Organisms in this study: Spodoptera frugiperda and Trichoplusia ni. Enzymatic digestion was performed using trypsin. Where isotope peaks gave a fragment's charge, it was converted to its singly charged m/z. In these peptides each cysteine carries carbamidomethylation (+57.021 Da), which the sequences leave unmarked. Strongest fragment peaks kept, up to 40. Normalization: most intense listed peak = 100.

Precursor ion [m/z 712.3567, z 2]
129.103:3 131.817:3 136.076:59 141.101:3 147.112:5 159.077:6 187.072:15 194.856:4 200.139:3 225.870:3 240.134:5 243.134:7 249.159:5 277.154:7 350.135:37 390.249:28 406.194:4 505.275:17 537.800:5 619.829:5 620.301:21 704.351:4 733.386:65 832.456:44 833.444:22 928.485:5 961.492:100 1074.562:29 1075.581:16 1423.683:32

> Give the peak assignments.
ion	m/z
y1-H2O	129.103
immonium Y	136.076
y1	147.112
a2	159.077
b2	187.072
int LE	243.134
int YL-CO	249.159
int YL	277.154
b3	350.135
y3	390.249
y4	505.275
y9++	537.800
y5	620.301
y6	733.386
y7	832.456
y8	961.492

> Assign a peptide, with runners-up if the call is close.
GEYLEVLDDSRK
Est. probability: 99%